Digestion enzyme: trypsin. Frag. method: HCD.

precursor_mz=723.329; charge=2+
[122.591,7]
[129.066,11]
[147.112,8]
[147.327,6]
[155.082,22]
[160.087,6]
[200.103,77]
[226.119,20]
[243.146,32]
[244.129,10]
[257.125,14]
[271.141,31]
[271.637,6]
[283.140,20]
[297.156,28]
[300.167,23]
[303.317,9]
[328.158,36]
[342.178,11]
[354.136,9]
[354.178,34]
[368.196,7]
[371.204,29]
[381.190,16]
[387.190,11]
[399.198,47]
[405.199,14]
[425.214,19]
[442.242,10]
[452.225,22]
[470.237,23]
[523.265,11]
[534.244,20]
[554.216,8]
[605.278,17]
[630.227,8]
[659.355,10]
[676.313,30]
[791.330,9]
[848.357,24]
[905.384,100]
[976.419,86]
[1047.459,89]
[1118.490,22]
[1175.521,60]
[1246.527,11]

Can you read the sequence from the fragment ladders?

Precursor m/z = 723.329, charge = 2+, neutral mass = 1444.643 Da.

From a start of water plus a proton (19.018), the y ions read from the C-terminal end:
y1 147.112: +128.094 = K
y3 405.199: +258.087 = a gap consistent with E + E
y4 534.244: +129.045 = E
y5 605.278: +71.034 = A
y6 676.313: +71.035 = A
y7 791.330: +115.017 = D
y8 848.357: +57.027 = G
y9 905.384: +57.027 = G
y10 976.419: +71.035 = A
y11 1047.459: +71.040 = A
y12 1118.490: +71.031 = A
y13 1175.521: +57.031 = G
Spacing between the final y ion and MH+: 270.13 = a gap consistent with N + R

Starting from a proton (1.007), the b series reads from the N-terminus:
b ion 129.066: +128.059 = a gap consistent with Q, or A + G
b ion 200.103: +71.037 = A
b ion 271.141: +71.038 = A
b ion 328.158: +57.017 = G
b ion 399.198: +71.040 = A
b ion 470.237: +71.039 = A

Result: (128.059 Da)AAGAAAGGDAAE(258.087 Da)K, incomplete where a mass is shown.

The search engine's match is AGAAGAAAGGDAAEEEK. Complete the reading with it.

The gap of 128.059 is AG, calculated 128.059.
The gap of 258.087 is EE, calculated 258.085.
Peptide mass: 1444.643 Da (calculated).

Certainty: 99%
Fragment matches: {"905.384": "y9+", "1047.459": "y11+", "976.419": "y10+", "200.103": "b3+", "1175.521": "y13+", "399.198": "b6+", "328.158": "b5+", "243.146": "a4+", "271.141": "b4+", "676.313": "y6+", "371.204": "a6+", "848.357": "y8+", "470.237": "b7+", "300.167": "a5+", "452.225": "b7-H2O+", "1118.490": "y12+", "534.244": "y4+", "605.278": "y5+", "381.190": "b6-H2O+", "405.199": "y3+", "257.125": "internal GAAG", "129.066": "b2+", "387.190": "y3-H2O+", "523.265": "b8-H2O+", "442.242": "a7+", "791.330": "y7+", "147.112": "y1+"}